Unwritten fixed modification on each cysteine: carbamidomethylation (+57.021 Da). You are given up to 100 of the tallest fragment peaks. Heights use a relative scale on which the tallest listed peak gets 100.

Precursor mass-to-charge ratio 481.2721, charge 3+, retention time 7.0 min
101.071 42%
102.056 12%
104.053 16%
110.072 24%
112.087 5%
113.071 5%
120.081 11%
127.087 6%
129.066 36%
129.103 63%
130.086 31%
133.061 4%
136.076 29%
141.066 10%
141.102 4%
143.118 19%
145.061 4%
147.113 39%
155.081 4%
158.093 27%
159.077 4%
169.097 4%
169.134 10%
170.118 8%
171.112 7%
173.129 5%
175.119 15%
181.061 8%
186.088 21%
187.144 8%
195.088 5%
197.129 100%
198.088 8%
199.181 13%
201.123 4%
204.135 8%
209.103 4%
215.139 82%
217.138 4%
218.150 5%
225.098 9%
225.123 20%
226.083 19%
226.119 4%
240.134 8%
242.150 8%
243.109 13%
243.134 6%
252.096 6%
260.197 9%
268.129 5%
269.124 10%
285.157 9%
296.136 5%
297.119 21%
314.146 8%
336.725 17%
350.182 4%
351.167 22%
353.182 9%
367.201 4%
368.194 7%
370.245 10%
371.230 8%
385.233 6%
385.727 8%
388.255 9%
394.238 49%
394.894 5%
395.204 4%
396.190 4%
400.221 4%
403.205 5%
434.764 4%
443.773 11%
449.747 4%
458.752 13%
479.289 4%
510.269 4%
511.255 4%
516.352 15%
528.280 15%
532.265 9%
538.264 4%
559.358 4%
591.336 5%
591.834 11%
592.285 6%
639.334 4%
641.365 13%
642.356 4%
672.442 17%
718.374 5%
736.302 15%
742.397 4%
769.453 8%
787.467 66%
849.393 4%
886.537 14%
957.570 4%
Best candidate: EIQNAVN(+0.98)GVKQIK (almost certain, 99%)
Formula: C62H108N18O21
Monoisotopic mass: 1440.7936 Da
Precursor mass error: +0.6 ppm
Bond coverage: 9 of 12
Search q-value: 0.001
Source protein: Clusterin (CLU, P10909)
Species: Homo sapiens
Observed mass: 1440.794 Da
Labelled peaks:
147.113,y1
260.197,y2
388.255,y3
516.352,y4
672.442,y6
336.725,y6^2
787.467,y7
394.238,y7^2
886.537,y8
443.773,y8^2
957.570,y9
479.289,y9^2
243.134,b2
129.103,y1-H2O
130.086,y1-NH3
370.245,y3-H2O
371.230,y3-NH3
385.727,y7-NH3^2
591.834,y11-NH3^2
225.123,b2-H2O
353.182,b3-H2O
538.264,b5-H2O
102.056,a1
215.139,a2
285.157,internal-NAV
314.146,internal-QNA
400.221,internal-N(+0.98)GVK
101.071,immonium Q

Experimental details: Sample species: Homo sapiens. Experimental condition: clinical group: pseudoexfoliation glaucoma. Digestion: trypsin. Fragmentation was carried out by HCD, with Q Exactive as the instrument.